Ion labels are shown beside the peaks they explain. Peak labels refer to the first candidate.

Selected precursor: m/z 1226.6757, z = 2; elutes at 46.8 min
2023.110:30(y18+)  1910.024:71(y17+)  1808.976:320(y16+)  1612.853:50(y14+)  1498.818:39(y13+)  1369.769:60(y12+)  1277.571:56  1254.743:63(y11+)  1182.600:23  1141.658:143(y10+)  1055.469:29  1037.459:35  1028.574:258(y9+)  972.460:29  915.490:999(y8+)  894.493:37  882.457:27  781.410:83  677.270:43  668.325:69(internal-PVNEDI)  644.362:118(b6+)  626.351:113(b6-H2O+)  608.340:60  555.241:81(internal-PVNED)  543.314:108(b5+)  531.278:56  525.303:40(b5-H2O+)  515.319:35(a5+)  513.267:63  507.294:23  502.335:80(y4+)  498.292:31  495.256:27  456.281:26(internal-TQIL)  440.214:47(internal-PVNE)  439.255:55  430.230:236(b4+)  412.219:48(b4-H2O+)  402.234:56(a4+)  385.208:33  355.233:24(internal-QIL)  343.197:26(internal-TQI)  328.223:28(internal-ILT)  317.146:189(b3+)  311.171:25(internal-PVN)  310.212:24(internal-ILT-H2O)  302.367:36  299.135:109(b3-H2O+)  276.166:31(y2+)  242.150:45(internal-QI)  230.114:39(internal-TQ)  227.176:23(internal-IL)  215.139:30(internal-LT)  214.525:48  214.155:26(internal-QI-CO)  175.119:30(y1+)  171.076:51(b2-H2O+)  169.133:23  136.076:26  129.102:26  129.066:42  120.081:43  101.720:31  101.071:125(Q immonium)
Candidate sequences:
* STQILTPVNEDIIIPNSDLITR 0.50
* STQIITPVNEDIIIPNSDLITR 0.50
Precursor neutral mass: 2451.337 Da

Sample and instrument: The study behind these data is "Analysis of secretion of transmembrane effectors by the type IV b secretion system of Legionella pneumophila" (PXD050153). Sample: Legionella pneumophila. The proteins underwent trypsin digestion. MS instrument: Q Exactive | fragmentation: HCD.